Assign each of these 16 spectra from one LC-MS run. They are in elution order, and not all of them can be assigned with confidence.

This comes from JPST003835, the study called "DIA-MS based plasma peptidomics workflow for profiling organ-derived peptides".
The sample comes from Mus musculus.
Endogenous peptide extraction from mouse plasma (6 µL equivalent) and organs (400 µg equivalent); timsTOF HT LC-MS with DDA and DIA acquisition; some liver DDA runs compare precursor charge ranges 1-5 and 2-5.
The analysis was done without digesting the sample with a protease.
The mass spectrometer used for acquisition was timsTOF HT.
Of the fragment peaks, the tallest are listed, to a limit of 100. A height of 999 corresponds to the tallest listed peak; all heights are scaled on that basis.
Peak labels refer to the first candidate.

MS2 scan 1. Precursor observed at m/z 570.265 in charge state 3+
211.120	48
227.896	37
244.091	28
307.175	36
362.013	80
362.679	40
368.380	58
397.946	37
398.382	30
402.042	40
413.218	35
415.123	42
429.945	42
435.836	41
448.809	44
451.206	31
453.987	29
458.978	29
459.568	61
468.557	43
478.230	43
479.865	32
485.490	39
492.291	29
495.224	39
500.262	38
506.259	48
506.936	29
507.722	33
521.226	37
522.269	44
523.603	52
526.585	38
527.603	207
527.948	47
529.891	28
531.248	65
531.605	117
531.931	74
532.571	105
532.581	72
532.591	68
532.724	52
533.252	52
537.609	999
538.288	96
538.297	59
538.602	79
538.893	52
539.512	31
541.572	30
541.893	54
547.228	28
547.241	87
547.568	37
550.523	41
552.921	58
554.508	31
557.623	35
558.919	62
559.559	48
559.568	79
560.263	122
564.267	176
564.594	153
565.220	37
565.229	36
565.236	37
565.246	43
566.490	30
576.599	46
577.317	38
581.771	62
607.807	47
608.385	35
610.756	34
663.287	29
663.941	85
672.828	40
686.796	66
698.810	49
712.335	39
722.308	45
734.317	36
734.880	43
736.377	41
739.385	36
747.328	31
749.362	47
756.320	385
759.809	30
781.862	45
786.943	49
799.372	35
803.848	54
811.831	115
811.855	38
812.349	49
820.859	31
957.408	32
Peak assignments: no ion series assigned
Likeliest peptide: unidentified

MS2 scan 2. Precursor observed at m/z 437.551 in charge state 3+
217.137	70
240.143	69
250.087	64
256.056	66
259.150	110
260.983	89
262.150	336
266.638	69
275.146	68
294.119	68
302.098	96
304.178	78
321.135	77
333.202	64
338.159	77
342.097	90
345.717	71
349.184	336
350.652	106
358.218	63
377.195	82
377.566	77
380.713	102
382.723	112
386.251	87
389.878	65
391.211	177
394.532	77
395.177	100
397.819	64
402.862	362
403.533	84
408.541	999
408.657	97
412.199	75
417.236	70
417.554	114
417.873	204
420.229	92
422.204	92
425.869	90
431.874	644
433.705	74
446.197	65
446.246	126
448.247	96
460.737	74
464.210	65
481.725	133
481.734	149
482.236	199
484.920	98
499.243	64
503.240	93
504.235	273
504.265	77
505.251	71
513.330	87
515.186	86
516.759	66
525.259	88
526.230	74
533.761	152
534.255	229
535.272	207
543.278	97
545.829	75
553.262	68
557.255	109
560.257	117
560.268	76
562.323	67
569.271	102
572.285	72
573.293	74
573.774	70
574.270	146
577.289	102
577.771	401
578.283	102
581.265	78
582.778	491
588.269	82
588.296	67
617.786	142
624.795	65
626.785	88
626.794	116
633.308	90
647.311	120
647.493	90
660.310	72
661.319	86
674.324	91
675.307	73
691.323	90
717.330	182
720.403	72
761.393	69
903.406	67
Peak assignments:
  262.150 y2
  266.638 y5-NH3++
  349.184 y3
  431.874 precursor-NH3+++
  446.197 b4
  574.270 b5
  647.311 a6
  675.307 b6
Likeliest peptide: ATWSQTSLSSRS
Match confidence: 0.35
Lower-ranked matches: something else - 0.65

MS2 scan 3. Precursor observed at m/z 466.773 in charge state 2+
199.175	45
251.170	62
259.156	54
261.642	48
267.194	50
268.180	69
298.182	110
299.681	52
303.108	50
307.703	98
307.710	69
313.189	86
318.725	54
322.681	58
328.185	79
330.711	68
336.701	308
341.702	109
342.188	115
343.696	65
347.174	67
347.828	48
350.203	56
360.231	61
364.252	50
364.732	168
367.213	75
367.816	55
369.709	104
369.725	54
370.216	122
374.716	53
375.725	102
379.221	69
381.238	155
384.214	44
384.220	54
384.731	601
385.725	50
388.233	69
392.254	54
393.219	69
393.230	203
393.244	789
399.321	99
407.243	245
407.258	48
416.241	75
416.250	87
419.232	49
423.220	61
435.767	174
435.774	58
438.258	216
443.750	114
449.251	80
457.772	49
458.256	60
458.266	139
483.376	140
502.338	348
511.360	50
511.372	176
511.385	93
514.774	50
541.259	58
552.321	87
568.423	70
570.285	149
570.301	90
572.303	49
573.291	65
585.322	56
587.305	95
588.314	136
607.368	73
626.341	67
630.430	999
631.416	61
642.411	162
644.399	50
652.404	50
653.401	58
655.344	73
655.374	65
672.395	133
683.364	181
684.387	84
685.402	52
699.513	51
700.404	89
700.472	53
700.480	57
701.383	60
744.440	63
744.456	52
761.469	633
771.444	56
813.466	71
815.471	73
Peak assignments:
  303.108 b3
  342.188 b6-NH3++
  381.238 y6++
  407.243 b7++
  416.241 MKR internal
  438.258 y7++
  457.772 precursor-H2O++
  458.256 precursor-NH3++
  502.338 y4
  511.372 KRLL internal
  570.285 b5-NH3
  587.305 b5
  630.430 y5
  672.395 a6
  683.364 b6-NH3
  700.404 b6
  744.440 y6-NH3
  761.469 y6
  813.466 b7
Likeliest peptide: GNMKRLLT
Match confidence: 0.99
Lower-ranked matches: none found
Molecular formula: C39H73N13O11S
Organism: Mus musculus

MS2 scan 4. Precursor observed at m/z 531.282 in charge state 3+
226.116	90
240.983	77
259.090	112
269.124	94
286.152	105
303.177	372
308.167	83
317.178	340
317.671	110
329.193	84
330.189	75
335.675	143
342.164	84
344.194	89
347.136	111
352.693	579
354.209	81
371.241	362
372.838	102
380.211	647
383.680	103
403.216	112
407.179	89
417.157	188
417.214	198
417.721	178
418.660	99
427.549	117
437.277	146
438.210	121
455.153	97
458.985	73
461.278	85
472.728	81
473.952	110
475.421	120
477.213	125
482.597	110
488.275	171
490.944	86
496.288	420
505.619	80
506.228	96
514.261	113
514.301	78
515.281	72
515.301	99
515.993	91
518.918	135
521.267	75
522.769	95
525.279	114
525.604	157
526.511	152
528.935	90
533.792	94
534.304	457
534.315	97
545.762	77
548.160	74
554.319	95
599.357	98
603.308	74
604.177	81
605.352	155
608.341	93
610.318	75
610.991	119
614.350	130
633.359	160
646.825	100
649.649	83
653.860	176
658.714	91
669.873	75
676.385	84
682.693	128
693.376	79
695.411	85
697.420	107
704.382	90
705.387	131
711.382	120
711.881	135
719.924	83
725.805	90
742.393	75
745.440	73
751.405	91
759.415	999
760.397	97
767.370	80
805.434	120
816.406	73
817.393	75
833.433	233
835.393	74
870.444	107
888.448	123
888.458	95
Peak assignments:
  269.124 b2-NH3
  286.152 b2
  317.178 b5++
  352.693 b6++
  371.241 y3
  380.211 y6++
  417.214 b7++
  496.288 b4
  525.279 precursor-H2O+++
  525.604 precursor-NH3+++
  534.304 y4
  676.385 a6
  704.382 b6
  742.393 y6-NH3
  759.415 y6
  805.434 a7
  816.406 b7-NH3
  833.433 b7
  870.444 y7-H2O
  888.458 y7
Likeliest peptide: ERPIHAEPQYPVR
Match confidence: 0.95
Lower-ranked matches: none found
Molecular formula: C71H110N22O20
Organism: Mus musculus

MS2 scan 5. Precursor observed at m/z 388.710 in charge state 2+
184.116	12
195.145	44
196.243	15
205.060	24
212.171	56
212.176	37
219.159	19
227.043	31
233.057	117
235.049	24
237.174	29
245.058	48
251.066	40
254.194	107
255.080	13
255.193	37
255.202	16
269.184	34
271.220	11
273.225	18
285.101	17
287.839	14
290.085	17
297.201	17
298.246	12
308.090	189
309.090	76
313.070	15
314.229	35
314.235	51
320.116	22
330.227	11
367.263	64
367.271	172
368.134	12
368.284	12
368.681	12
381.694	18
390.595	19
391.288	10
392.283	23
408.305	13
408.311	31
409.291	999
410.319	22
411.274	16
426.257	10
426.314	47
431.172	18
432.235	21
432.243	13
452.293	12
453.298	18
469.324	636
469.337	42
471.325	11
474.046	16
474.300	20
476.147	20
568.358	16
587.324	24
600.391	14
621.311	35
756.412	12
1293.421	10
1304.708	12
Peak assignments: no ion series assigned
Likeliest peptide: no confident match

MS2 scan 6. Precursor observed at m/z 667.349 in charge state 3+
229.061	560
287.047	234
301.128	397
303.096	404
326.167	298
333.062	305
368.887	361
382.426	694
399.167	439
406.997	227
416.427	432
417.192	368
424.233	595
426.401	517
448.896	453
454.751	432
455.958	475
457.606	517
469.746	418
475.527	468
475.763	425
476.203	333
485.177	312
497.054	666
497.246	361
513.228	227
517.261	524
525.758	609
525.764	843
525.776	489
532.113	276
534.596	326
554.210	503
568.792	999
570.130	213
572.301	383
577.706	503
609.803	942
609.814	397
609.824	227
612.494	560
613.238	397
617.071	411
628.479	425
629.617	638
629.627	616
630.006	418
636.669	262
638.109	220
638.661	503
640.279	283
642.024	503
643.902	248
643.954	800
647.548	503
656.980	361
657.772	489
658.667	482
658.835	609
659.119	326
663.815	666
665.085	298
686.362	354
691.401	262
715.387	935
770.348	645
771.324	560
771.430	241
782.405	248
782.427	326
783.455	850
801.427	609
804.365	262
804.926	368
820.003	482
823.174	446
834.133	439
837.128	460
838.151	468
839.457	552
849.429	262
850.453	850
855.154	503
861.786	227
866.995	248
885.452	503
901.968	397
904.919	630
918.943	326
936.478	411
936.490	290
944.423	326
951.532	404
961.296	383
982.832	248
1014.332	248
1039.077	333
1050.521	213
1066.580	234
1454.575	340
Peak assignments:
  301.128 b3
  475.763 y9++
  497.246 b9++
  525.764 b10++
  609.814 b12++
  782.405 y7
  850.453 y16++
  936.478 b8
  1050.521 b10
Likeliest peptide: GGWTQRLHGGPAPLPQDRG
Match confidence: 0.35
Lower-ranked matches: something else - 0.65

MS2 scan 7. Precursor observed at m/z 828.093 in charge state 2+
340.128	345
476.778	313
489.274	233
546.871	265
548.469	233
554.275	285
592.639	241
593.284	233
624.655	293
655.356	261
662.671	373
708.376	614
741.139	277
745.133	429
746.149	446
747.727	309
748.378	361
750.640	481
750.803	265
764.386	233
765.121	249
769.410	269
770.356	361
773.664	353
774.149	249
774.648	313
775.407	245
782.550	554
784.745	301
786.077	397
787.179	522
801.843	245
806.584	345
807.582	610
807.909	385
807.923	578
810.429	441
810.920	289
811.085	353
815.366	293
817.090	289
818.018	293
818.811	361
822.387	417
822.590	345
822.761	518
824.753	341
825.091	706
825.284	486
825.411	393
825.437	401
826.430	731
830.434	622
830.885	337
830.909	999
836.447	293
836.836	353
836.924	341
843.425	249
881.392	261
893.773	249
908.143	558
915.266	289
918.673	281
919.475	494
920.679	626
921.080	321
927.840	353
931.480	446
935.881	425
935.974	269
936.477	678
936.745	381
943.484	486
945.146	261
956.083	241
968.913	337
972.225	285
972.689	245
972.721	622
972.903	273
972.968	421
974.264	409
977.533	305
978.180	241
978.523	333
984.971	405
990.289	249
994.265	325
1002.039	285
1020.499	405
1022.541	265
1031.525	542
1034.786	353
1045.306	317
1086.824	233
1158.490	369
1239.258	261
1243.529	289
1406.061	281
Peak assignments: no ion series assigned
Likeliest peptide: unknown

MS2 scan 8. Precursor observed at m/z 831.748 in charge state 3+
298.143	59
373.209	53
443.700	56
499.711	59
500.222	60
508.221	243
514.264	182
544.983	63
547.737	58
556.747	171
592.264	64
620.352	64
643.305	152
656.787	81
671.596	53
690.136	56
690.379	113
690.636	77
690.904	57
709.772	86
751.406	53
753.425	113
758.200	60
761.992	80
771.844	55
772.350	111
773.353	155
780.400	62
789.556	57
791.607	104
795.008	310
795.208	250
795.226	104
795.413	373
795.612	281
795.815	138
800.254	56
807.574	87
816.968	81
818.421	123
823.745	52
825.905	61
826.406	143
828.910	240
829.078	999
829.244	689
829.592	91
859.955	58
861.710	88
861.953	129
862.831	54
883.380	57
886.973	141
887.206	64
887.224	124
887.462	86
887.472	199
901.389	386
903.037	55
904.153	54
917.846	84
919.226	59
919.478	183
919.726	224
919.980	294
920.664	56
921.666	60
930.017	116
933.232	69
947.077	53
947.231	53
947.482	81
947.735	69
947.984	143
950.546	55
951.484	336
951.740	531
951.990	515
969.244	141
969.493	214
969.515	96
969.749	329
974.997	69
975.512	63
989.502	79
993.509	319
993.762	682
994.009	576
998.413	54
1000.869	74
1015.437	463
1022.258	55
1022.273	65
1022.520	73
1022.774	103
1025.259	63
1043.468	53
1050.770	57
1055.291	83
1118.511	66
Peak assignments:
  443.700 y7++
  499.711 y8-NH3++
  500.222 b5
  508.221 y8++
  592.264 y5-NH3
  772.350 y6
  919.478 y15++
  919.980 y15++ isotope
  947.984 y16++
  993.509 b10-NH3
  998.413 y8-NH3
  1015.437 y8
Likeliest peptide: (pyro)-QMLSGVGQLLPKSRENYLSRCM
Match confidence: 0.50
Lower-ranked matches: something else - 0.50

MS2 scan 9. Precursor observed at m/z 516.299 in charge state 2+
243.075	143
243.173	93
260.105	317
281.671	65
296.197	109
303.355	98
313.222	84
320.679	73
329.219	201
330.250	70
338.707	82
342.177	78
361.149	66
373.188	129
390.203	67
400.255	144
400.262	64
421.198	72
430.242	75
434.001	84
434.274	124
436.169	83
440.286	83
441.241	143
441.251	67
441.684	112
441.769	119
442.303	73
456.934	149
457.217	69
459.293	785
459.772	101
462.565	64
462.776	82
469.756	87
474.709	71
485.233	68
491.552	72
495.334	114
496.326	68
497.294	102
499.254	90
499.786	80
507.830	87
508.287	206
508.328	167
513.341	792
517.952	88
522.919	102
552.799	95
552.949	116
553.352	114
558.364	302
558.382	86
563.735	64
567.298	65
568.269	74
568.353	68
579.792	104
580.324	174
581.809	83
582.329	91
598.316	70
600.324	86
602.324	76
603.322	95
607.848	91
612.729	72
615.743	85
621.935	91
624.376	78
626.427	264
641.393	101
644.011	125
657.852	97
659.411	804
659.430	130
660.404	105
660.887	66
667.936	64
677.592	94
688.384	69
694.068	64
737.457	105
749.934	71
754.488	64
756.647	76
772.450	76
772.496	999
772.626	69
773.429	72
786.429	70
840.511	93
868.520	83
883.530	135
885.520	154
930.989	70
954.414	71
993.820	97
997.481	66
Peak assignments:
  243.075 b2-NH3
  260.105 b2
  313.222 KAL internal
  329.219 TVK internal
  373.188 b3
  400.255 TVKA internal
  441.769 y8-H2O++
  442.303 LTVK internal
  457.217 b4-NH3
  459.293 y4
  558.364 y5
  641.393 y6-H2O
  659.411 y6
  754.488 y7-H2O
  772.450 b7
  772.496 y7
  883.530 y8-NH3
  885.520 b8
Likeliest peptide: MQLTVKALQ
Match confidence: 0.98
Lower-ranked matches: none found
Molecular formula: C45H82N12O13S

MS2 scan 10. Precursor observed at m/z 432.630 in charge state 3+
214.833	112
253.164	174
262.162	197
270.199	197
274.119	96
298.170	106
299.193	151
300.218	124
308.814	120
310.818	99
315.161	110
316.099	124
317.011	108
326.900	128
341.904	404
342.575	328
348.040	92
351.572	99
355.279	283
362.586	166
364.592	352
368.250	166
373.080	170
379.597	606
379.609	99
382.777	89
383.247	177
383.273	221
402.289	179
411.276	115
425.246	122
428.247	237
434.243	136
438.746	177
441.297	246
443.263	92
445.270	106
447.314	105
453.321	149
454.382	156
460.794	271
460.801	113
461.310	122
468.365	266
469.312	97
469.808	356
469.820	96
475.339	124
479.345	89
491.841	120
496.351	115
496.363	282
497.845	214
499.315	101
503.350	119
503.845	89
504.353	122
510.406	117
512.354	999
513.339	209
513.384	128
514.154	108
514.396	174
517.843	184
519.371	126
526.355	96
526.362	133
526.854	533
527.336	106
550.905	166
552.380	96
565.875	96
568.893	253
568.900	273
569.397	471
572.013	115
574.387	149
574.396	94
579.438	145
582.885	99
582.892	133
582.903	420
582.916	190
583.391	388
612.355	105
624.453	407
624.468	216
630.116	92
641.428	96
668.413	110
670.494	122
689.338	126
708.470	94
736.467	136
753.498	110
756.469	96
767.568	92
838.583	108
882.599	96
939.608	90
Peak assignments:
  253.164 b2-NH3
  355.279 a3
  368.250 b6-H2O++
  383.273 b3
  428.247 EKGL internal
  441.297 b7++
  443.263 KEKG internal
  460.801 b8-H2O++
  468.365 a4
  469.808 b8++
  496.363 b4
  517.843 b9-NH3++
  526.355 b9++
  526.362 y5-NH3
  574.387 b10-NH3++
  582.892 b10++
  583.391 y10-NH3++
  624.453 b5
  736.467 b6-NH3
  753.498 b6
Likeliest peptide: IRLLKEKGLLL
Match confidence: 0.95
Lower-ranked matches: none found
Molecular formula: C61H114N16O14
Organism: Mus musculus

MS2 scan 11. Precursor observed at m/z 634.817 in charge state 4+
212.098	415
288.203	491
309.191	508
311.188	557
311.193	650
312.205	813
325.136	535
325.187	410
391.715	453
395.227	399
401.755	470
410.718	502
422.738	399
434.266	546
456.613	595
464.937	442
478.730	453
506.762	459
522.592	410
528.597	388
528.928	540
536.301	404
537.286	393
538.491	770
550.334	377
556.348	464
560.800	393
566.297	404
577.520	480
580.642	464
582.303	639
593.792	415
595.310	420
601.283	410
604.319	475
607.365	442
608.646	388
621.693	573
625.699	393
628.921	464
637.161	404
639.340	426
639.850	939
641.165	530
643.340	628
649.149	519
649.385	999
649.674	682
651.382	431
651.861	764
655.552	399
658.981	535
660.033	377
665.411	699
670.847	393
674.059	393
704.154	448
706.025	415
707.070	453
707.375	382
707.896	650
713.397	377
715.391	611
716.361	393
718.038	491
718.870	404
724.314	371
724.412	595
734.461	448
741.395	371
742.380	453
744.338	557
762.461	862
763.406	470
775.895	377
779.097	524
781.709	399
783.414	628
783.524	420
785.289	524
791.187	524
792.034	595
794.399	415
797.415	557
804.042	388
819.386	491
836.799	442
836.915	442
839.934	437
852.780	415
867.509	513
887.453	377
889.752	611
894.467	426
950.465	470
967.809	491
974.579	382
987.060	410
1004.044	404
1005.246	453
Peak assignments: no ion series assigned
Likeliest peptide: no reliable match

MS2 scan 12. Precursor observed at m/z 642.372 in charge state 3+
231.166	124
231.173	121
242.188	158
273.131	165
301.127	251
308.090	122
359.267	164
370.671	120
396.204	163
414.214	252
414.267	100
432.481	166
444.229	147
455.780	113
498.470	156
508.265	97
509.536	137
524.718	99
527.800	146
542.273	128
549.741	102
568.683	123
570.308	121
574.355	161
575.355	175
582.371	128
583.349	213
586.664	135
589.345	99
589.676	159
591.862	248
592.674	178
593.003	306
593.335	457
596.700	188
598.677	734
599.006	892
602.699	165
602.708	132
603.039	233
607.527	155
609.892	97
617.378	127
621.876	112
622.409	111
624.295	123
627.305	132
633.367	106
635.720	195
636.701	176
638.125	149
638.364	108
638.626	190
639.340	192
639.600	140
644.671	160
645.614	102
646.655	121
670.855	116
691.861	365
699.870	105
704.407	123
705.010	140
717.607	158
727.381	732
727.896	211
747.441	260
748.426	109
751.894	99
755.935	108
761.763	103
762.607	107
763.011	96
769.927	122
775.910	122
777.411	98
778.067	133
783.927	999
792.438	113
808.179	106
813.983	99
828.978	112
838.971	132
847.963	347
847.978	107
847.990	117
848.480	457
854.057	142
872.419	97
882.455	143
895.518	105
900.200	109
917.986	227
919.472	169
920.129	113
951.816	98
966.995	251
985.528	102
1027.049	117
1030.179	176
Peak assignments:
  231.173 y2
  273.131 a2
  301.127 b2
  359.267 y3
  396.204 b3-H2O
  414.214 b3
  542.273 b4
  636.701 precursor-NH3+++
  691.861 b12++
  727.381 b13++
  747.441 y14-H2O++
  783.927 b14++
  838.971 b15-H2O++
  847.978 b15++
Likeliest peptide: HYLQENLGSRIAALKVI
Match confidence: 0.85
Lower-ranked matches: something else - 0.15
Molecular formula: C87H145N25O24
Organism: Mus musculus

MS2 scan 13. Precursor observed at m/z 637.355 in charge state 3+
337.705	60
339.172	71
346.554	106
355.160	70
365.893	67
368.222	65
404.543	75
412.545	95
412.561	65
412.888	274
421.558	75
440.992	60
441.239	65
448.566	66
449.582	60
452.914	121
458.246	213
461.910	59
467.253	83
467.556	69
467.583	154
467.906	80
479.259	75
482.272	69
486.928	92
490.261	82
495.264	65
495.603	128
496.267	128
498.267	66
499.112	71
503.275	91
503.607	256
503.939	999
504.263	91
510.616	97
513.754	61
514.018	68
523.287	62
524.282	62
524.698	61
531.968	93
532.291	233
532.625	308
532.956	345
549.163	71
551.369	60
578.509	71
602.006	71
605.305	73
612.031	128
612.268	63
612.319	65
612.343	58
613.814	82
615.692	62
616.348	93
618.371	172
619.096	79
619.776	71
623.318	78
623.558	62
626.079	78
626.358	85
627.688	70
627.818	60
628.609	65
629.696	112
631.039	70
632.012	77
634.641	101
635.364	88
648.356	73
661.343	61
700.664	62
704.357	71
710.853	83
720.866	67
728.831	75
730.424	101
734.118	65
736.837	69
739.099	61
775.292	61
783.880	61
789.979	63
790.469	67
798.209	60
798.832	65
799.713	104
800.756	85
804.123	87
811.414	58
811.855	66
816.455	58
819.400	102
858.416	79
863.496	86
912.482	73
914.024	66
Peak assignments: no ion series assigned
Likeliest peptide: no confident match

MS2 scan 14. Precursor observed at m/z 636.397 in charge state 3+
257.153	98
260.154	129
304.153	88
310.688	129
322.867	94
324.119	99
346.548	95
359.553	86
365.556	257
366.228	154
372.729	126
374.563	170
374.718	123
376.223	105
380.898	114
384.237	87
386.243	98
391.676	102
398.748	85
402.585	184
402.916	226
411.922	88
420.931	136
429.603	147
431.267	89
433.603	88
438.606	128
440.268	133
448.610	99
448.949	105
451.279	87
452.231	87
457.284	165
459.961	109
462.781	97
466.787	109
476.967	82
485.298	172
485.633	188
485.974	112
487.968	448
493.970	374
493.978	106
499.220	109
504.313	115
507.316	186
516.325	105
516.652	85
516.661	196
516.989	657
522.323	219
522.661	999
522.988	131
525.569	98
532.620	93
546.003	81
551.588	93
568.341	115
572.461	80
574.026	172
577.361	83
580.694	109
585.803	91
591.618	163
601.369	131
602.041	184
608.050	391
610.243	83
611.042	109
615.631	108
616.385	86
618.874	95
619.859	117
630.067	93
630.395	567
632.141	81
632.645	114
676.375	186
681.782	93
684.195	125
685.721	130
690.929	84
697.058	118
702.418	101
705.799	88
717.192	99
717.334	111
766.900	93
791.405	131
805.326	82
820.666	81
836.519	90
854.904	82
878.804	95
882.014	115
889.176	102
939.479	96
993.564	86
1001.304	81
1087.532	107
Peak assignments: no ion series assigned
Likeliest peptide: no reliable match

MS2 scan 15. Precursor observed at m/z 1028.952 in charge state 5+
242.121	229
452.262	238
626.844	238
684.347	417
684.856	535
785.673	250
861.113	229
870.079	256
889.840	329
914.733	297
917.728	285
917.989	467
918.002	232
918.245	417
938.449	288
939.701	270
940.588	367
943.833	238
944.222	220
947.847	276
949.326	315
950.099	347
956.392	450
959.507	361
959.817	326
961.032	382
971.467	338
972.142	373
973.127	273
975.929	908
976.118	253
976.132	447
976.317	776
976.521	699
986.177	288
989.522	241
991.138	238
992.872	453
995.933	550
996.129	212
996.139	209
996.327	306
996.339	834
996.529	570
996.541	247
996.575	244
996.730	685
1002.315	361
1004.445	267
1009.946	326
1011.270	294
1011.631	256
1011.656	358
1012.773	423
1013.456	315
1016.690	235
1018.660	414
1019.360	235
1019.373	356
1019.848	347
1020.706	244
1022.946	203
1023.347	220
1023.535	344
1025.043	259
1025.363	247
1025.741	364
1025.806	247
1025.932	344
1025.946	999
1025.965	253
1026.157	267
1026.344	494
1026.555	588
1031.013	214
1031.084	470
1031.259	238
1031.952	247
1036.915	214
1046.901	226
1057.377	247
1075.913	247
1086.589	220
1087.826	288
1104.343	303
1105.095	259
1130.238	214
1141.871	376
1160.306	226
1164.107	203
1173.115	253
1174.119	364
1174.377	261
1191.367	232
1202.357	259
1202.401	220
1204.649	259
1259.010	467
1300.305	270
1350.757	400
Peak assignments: no ion series assigned
Likeliest peptide: no peptide assigned

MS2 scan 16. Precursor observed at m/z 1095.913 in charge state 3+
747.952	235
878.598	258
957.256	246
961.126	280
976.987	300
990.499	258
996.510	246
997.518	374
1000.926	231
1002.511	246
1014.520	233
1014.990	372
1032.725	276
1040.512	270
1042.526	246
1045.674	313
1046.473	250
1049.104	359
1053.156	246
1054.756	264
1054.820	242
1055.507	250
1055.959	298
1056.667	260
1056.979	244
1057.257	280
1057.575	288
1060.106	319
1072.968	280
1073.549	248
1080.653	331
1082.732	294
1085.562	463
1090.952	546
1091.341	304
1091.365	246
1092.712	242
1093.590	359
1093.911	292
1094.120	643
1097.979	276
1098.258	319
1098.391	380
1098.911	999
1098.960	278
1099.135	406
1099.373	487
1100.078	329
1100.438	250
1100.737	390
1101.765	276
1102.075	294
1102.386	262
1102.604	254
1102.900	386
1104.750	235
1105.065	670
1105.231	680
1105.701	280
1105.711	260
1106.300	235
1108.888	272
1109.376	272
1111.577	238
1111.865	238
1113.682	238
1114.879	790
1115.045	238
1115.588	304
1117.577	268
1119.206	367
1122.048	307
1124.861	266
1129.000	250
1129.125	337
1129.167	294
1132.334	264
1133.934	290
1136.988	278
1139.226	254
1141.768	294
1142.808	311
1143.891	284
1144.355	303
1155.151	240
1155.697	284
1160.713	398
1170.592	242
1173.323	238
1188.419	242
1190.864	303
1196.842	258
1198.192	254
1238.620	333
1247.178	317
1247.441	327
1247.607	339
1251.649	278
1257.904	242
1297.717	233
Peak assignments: no ion series assigned
Likeliest peptide: no peptide assigned